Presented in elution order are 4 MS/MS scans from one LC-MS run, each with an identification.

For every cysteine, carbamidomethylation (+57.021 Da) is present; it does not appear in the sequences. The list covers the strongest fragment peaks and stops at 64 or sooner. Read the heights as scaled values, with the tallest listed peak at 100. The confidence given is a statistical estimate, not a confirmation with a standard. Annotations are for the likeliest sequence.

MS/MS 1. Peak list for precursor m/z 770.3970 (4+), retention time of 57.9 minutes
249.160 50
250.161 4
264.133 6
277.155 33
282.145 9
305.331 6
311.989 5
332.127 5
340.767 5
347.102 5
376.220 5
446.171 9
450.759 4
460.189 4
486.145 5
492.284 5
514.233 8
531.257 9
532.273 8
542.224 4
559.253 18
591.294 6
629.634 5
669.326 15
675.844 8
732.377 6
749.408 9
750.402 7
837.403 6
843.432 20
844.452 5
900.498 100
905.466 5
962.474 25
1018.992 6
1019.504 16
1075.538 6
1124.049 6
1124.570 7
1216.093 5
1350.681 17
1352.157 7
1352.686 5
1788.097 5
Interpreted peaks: 249.160 (a2); 264.133 (internal-SPP-H2O); 277.155 (b2); 282.145 (internal-SPP); 376.220 (b3); 532.273 (y4); 669.326 (y5); 675.844 (y11^2+); 732.377 (y12^2+); 750.402 (y6-H2O); 843.432 (y22^3+); 905.466 (y7); 962.474 (y8); 1018.992 (y17^2+); 1075.538 (y18^2+); 1124.049 (y19^2+); 1216.093 (y21^2+); 1350.681 (y11)
Ranked matches:
* YIVSSPPSPLSEEDILFQIGHVHEQQK as its M+1 isotope | high
Monoisotopic mass: 3076.5506 Da | Intensity explained: 47%

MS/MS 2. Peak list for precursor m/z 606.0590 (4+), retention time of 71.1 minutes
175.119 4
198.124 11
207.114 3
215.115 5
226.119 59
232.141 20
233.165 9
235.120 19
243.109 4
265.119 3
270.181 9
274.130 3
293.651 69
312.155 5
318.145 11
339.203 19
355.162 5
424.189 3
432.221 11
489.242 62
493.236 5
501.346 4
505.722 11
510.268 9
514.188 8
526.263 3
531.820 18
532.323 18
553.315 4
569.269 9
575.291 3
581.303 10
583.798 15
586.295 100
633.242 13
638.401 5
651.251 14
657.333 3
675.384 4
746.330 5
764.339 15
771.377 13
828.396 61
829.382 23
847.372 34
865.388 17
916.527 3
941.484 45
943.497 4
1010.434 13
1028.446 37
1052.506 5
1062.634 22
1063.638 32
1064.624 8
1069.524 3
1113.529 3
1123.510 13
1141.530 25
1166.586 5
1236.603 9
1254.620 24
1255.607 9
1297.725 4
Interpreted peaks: 175.119 (y1); 198.124 (internal-PQ-CO); 215.115 (y2-NH3); 226.119 (internal-PQ); 232.141 (y2); 235.120 (b2); 243.109 (internal-GGGA); 265.119 (internal-TY); 293.651 (y6^2+); 339.203 (internal-LPQ); 355.162 (internal-PGAE); 424.189 (b7-H2O^2+); 432.221 (y4); 489.242 (y5); 505.722 (b8-H2O^2+); 510.268 (internal-PQLGGG); 526.263 (y12-H2O^2+); 569.269 (y6-NH3); 575.291 (y13-NH3^2+); 583.798 (y13^2+); 586.295 (y6); 633.242 (b5-H2O); 651.251 (b5); 657.333 (y7); 746.330 (b6-H2O); 764.339 (b6); 771.377 (y9); 828.396 (y10); 847.372 (b7-H2O); 865.388 (b7); 941.484 (y11); 1010.434 (b8-H2O); 1028.446 (b8); 1052.506 (y12-NH3); 1123.510 (b9-H2O); 1141.530 (b9); 1166.586 (y13); 1236.603 (b10-H2O); 1254.620 (b10)
Ranked matches:
* HPWDDITYILPQLGGGAPGAEGR as its M+1 isotope | very high
Monoisotopic mass: 2419.1921 Da | Intensity explained: 78%

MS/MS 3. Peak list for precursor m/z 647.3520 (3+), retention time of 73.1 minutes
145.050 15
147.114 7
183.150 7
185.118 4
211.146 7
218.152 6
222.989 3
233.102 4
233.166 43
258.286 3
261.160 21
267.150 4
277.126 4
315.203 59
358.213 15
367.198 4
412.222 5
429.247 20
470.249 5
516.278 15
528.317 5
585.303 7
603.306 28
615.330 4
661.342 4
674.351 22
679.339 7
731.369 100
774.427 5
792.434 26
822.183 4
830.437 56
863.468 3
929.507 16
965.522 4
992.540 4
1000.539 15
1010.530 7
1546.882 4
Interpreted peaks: 147.114 (y1); 183.150 (internal-PL-CO); 211.146 (internal-PL); 218.152 (y2); 233.166 (a2); 261.160 (b2); 315.203 (y3); 358.213 (internal-PLF); 412.222 (y4-NH3); 429.247 (y4); 516.278 (y5); 528.317 (internal-PLFAV); 585.303 (y6-H2O); 603.306 (y6); 661.342 (b6-H2O); 674.351 (y7); 679.339 (b6); 731.369 (y8); 774.427 (b7-H2O); 792.434 (b7); 830.437 (y9); 929.507 (y10); 992.540 (b9-H2O); 1000.539 (y11); 1010.530 (b9)
Ranked matches:
* IFFSSPLFAVVGASSNPAK as its M+1 isotope | very high
Monoisotopic mass: 1938.0251 Da | Intensity explained: 89%

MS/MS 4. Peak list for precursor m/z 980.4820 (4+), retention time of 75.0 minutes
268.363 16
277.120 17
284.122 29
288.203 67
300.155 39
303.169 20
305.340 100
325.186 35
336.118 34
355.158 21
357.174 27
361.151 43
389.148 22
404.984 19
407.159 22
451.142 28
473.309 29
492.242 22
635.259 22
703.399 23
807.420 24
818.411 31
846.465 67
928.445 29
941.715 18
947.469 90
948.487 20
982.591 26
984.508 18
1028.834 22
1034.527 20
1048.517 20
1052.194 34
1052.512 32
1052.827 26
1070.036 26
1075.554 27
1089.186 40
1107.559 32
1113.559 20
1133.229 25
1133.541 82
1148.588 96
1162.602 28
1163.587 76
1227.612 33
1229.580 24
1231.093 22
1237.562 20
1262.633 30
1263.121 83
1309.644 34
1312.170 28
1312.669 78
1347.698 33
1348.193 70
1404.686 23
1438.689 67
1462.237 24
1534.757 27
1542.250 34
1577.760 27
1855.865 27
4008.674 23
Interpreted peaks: 300.155 (b3); 336.118 (internal-DGY); 357.174 (b4); 389.148 (internal-CDI); 407.159 (internal-YDQ); 451.142 (internal-DGYD); 473.309 (y4); 492.242 (internal-EFSK); 635.259 (b6); 703.399 (y6); 818.411 (y7); 947.469 (y8); 984.508 (y17^2+); 1075.554 (y9); 1162.602 (y10); 1231.093 (b23-NH3^2+); 1262.633 (y22^2+); 1309.644 (y11); 1312.170 (y23^2+); 1312.669 (y23^2+ iso1); 1347.698 (y24^2+); 1348.193 (y24^2+ iso1); 1438.689 (y12); 1534.757 (y13-NH3)
Ranked matches:
* IADGYDQACDIAVAELDKISDTIEFSKEDTENLVK as its M+3 isotope | high
Monoisotopic mass: 3914.8619 Da | Intensity explained: 37%

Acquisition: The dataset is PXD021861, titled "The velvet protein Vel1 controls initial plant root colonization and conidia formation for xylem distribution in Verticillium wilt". Origin (species): Verticillium dahliae JR2. Conditions of this sample: strain: JR2; material: vegetative mycelium; medium: potato dextrose medium; time: 72 h growth; extract: GFP-Trap affinity pull-down eluate. Protein digestion was performed with trypsin. Fragmentation was carried out by HCD, with Q Exactive HF as the instrument.